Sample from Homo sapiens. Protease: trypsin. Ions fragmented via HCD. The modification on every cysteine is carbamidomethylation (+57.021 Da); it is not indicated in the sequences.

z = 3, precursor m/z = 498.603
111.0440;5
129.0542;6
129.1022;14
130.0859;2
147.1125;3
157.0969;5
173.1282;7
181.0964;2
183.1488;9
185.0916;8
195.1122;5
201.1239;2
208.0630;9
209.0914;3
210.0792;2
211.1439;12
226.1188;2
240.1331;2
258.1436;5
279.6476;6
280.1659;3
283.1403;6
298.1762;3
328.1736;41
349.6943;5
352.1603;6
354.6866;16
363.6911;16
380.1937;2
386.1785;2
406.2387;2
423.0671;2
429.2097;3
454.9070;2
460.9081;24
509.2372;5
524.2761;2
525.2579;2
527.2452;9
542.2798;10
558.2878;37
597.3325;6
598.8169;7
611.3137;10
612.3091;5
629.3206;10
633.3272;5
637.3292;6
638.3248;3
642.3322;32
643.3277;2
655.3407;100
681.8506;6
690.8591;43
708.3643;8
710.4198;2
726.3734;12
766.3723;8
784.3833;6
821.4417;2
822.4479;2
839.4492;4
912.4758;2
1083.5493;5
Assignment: LPSLGNKEPPGQEK
Confidence: 99%
Formula: C65H108N18O22 | Monoisotopic mass: 1492.7886 Da | Cleavages seen: 9 of 13 | Taxon: Homo sapiens | Observed mass: 1492.787 Da
What each peak is:
| m/z | ion |
|---|---|
| 147.1125 | y1 |
| 558.2878 | y5 |
| 279.6476 | y5++ |
| 655.3407 | y6 |
| 328.1736 | y6++ |
| 784.3833 | y7 |
| 912.4758 | y8 |
| 1083.5493 | y10 |
| 542.2798 | y10++ |
| 598.8169 | y11++ |
| 642.3322 | y12++ |
| 690.8591 | y13++ |
| 460.9081 | y13+++ |
| 211.1439 | b2 |
| 298.1762 | b3 |
| 710.4198 | b7 |
| 129.1022 | y1-H2O |
| 130.0859 | y1-NH3 |
| 258.1436 | y2-H2O |
| 637.3292 | y6-H2O |
| 766.3723 | y7-H2O |
| 633.3272 | y12-H2O++ |
| 681.8506 | y13-H2O++ |
| 280.1659 | b3-H2O |
| 183.1488 | a2 |
| 157.0969 | internal PS-CO |
| 173.1282 | internal SL-CO |
| 185.0916 | internal PS |
| 195.1122 | internal PP |
| 201.1239 | internal SL |
| 283.1403 | internal PGQ |
| 380.1937 | internal PPGQ |
| 429.2097 | internal GNKE |
| 509.2372 | internal PPGQE |
| 597.3325 | internal PSLGNK |